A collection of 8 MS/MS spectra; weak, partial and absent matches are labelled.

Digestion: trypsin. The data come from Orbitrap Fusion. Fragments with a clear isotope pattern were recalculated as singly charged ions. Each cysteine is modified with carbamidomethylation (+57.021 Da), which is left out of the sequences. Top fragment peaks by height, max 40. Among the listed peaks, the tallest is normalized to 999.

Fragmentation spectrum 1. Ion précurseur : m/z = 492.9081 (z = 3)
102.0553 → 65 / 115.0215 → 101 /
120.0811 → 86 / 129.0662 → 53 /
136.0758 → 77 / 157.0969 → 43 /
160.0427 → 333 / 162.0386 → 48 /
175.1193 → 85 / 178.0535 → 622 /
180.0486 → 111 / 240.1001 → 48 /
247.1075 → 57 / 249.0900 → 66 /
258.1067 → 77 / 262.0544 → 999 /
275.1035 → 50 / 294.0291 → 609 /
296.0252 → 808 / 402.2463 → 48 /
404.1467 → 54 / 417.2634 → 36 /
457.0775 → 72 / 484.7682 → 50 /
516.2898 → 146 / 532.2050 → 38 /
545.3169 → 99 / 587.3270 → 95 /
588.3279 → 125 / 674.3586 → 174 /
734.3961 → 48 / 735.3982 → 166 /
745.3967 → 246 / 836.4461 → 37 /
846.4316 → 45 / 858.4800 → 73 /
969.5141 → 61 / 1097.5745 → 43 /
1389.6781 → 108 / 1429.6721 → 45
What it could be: not identified

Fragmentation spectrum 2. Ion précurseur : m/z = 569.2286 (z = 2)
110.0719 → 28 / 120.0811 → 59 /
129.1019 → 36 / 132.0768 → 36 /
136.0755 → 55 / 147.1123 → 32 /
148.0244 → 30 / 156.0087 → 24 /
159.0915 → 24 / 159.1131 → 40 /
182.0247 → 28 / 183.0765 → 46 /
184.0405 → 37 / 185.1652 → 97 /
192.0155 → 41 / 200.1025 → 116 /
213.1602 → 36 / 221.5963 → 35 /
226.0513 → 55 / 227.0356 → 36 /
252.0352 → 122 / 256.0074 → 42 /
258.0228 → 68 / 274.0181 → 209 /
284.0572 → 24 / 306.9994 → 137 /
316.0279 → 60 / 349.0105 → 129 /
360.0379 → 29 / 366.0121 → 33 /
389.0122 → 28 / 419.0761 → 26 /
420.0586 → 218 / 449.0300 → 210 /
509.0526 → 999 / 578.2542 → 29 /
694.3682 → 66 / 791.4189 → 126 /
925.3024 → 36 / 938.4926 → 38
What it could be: none found

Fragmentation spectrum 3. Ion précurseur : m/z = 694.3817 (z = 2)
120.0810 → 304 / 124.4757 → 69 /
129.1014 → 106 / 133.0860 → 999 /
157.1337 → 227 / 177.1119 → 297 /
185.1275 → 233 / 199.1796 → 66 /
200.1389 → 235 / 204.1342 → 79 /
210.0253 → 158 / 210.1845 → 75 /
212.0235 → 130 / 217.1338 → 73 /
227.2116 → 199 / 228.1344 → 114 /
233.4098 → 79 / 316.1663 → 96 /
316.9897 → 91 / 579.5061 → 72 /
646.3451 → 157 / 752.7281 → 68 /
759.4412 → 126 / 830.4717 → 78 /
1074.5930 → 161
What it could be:
* ALEPFALLSAAER	high, 90%
Chemical formula: C63H102N16O19
What each peak is:
F immonium	120.08
a2+	157.13
b2+	185.13
internal PFA	316.17
y6+	646.35
y7+	759.44
y8+	830.47
y10+	1074.59

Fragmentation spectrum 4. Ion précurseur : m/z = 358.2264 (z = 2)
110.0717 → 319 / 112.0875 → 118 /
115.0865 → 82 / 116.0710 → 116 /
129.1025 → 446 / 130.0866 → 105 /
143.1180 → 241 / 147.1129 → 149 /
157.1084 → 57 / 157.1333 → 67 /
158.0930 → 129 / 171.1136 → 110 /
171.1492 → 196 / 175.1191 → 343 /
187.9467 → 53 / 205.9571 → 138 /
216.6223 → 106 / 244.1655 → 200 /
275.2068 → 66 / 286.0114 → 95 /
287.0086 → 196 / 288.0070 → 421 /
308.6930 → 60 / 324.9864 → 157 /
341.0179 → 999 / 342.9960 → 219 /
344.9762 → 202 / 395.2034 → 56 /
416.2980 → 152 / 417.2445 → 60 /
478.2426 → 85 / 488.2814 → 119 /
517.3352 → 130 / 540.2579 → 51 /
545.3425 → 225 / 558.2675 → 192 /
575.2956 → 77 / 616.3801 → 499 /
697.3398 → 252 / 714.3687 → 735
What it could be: no confident match

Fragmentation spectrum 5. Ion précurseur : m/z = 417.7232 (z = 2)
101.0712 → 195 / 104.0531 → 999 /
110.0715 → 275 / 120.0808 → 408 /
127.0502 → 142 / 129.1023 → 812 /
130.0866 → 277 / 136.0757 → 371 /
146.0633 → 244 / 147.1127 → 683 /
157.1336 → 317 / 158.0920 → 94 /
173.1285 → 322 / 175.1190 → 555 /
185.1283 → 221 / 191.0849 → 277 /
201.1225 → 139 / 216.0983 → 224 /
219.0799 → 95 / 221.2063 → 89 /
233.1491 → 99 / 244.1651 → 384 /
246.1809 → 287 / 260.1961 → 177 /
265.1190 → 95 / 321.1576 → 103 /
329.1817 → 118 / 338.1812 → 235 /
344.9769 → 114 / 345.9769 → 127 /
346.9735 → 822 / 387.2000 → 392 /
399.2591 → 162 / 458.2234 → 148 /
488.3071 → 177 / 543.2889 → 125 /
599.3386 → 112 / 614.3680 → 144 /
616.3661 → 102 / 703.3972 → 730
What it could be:
* MSQLEVK	high, 90%
Chemical formula: C35H63N9O12S
What each peak is:
Q immonium	101.07
M immonium	104.05
y1-H2O+	129.10
y1-NH3+	130.09
y1+	147.11
a2+	191.08
b2+	219.08
y2+	246.18
internal SQL	329.18
internal SQLE	458.22
y4+	488.31
y5-NH3+	599.34
y5+	616.37
y6+	703.40

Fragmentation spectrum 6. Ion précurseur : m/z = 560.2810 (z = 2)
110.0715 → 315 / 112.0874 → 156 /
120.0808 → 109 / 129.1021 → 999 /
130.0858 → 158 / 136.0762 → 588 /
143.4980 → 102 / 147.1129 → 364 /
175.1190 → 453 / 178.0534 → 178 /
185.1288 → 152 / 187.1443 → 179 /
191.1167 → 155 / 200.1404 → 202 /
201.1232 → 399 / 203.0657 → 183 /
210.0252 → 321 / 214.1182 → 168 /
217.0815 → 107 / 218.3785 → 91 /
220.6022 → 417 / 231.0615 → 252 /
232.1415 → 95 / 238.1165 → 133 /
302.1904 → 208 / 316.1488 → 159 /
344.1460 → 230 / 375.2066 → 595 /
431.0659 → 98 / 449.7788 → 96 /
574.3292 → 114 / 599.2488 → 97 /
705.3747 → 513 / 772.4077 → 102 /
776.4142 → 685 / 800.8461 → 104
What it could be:
* DDIAMAKPMK	high, 95%
Chemical formula: C47H82N12O15S2
What each peak is:
y1-H2O+	129.10
y1-NH3+	130.09
y1+	147.11
a2+	203.07
b2+	231.06
a3+	316.15
b3+	344.15
y3+	375.21
b6-H2O+	599.25
y6+	705.37
y7+	776.41

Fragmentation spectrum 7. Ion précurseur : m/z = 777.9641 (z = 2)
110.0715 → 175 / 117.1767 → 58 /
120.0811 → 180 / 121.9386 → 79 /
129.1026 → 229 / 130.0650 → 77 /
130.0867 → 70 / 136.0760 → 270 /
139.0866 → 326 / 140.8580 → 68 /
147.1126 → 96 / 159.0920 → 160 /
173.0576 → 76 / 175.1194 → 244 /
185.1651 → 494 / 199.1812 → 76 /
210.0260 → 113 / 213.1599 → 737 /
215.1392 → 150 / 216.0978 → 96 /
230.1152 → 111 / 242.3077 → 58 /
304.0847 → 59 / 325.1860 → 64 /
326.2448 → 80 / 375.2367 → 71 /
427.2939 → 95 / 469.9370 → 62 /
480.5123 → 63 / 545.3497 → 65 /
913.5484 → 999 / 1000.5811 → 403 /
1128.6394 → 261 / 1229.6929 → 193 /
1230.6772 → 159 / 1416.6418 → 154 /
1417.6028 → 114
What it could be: no reliable match

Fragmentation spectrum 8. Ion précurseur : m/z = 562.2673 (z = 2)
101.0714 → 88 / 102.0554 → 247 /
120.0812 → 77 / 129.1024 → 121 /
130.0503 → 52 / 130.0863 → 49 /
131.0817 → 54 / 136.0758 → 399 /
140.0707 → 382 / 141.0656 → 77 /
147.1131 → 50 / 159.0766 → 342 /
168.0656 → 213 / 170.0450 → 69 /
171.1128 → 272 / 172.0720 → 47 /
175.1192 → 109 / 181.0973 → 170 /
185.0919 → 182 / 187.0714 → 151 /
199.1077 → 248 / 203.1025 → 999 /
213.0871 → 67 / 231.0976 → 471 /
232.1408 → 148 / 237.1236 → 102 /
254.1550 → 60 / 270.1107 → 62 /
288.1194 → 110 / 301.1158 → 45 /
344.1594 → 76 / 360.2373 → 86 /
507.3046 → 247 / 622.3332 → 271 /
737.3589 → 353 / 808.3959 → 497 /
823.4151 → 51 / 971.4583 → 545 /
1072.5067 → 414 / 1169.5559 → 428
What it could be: not identified